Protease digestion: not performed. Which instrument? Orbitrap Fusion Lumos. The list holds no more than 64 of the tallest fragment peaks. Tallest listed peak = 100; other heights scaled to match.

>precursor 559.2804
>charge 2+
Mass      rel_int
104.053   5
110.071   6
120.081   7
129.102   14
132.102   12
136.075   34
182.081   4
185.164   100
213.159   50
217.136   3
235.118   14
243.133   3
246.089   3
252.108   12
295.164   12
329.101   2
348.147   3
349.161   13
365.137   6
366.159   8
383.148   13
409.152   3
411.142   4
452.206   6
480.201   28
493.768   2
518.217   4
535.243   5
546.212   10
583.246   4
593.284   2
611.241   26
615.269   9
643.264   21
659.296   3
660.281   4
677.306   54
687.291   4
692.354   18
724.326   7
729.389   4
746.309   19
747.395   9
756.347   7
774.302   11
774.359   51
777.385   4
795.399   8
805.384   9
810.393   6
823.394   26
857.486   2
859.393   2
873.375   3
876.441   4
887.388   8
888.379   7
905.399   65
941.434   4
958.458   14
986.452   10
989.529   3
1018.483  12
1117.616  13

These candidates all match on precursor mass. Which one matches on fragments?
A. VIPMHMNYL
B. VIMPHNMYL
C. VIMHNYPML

The answer is VIMPHNMYL, option B. Matched b and y fragment ions: 8 for A, 10 for B and 6 for C.

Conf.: 0.99
Peak annotations: immonium M at 104.053, immonium H at 110.071, y1+ at 132.102, immonium Y at 136.075, a2+ at 185.164, b2+ at 213.159, PH internal at 235.118, NM internal at 246.089, HN internal at 252.108, y2+ at 295.164, PHN internal at 349.161, MPH internal at 366.159, HNM internal at 383.148, NMY internal at 409.152, MPHN internal at 480.201, HNMY internal at 546.212, PHNMY internal at 643.264, y5-NH3+ at 660.281, y5+ at 677.306, b6+ at 692.354, y6+ at 774.359, a7+ at 795.399, b7-H2O+ at 805.384, b7+ at 823.394, y7-NH3+ at 888.379, y7+ at 905.399, a8+ at 958.458, b8+ at 986.452, y8+ at 1018.483